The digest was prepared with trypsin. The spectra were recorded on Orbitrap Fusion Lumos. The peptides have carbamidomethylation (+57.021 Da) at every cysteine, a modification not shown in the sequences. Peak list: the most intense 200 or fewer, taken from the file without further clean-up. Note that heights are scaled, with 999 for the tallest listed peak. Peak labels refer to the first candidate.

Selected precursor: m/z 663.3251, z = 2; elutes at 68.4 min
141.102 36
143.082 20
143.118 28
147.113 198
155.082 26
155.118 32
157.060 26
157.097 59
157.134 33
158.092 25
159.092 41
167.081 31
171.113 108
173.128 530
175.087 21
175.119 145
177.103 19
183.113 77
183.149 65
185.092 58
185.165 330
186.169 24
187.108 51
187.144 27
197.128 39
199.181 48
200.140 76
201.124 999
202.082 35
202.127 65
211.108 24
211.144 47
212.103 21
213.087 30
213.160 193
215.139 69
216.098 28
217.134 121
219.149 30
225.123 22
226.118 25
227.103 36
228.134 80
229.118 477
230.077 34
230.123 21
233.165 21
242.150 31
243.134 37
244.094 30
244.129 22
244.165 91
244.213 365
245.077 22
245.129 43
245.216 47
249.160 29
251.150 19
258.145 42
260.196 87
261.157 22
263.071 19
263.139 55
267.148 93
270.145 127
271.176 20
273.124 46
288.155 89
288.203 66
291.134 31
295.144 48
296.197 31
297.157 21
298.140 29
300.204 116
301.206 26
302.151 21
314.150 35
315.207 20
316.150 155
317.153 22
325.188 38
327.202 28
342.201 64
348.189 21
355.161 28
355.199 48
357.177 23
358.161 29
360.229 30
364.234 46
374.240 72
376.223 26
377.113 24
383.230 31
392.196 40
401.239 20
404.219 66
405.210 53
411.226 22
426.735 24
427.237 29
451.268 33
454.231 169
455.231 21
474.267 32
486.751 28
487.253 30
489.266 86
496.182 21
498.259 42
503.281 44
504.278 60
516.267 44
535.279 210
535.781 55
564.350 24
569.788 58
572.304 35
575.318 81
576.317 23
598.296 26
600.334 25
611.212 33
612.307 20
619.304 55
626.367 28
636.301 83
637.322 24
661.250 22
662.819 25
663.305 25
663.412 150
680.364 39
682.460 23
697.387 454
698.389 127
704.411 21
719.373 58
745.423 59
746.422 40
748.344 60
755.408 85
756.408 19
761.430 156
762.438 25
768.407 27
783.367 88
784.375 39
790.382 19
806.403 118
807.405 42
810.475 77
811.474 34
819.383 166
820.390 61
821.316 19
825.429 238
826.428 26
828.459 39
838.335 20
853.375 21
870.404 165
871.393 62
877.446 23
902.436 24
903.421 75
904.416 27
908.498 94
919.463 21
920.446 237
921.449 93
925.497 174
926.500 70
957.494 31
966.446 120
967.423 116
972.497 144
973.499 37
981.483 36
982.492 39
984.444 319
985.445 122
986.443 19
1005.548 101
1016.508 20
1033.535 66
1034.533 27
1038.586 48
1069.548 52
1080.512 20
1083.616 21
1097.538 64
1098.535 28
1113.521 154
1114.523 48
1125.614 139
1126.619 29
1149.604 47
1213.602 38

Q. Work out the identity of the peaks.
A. 201.124 a2 | 229.118 b2 | 984.444 y8 | 920.446 y8-CH4SO | 147.113 y1 | 870.404 y7 | 985.445 y8 isotope | 806.403 y7-CH4SO | 967.423 y8-NH3 | 921.449 y8-CH4SO isotope | 783.367 y6 | 260.196 y2 | 489.266 y4 | 636.301 y5 | 374.240 y3 | 1033.535 y9-CH4SO | 202.127 a2 isotope | 1097.538 y9 | 342.201 b3 | 719.373 y6-CH4SO | 807.405 y7-CH4SO isotope | 784.375 y6 isotope | 572.304 y5-CH4SO | 1098.535 y9 isotope | 1034.533 y9-CH4SO isotope | 211.108 b2-H2O | 377.113 internal M(+15.99)DN | 853.375 y7-NH3 | 230.123 b2 isotope | 496.182 internal NSFM(+15.99) | 1080.512 y9-NH3 | 986.443 y8 2nd isotope

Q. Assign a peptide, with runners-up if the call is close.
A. DLINSFM(+15.99)DNIK
Posterior probability: 99%
Probably co-isolated: IGSPFGGM(+15.99)IYLR/2 at m/z 663.85, with 171.113 b2 | 175.119 y1 | 258.145 b3 | 288.203 y2 | 355.199 b4 | 451.268 y3 | 564.350 y4 | 768.407 y6 | 825.429 y7 | 972.497 y8 | 1069.548 y9 | 1213.602 y11